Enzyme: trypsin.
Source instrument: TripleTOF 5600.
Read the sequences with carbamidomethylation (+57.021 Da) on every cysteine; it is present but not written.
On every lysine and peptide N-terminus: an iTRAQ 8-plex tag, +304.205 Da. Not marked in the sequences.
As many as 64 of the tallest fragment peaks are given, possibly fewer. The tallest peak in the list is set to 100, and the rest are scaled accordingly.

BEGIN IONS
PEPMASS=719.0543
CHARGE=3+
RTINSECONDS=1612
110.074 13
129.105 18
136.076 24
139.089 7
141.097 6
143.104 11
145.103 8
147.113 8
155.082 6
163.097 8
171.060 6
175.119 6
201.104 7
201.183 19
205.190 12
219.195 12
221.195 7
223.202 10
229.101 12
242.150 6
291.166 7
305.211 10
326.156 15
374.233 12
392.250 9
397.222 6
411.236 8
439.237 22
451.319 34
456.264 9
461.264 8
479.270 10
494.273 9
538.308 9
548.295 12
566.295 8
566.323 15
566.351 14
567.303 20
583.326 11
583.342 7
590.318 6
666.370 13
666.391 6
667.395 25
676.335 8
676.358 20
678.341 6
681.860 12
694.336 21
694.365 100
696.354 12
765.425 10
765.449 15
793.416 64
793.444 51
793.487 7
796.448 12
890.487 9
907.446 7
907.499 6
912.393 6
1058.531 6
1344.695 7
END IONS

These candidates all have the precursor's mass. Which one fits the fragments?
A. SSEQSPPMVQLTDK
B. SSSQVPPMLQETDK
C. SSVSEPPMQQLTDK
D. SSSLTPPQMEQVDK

B
b and y ions matched to peaks: 5 for A, 10 for B, 5 for C and 5 for D.

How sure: 99%
Fragment annotation: tag ion (305.21), int(PPM) (326.16), b1 (392.25), int(PPML) (439.24), y1 (451.32), b2-H2O (461.26), b2 (479.27), a3 (538.31), b3-H2O (548.30), y2 (566.35), a4 (666.37), y3 (667.40), b4-H2O (676.36), y9^2 (681.86), b4 (694.37), b5 (793.44), y4 (796.45), b6 (890.49), y9-H2O (1344.70)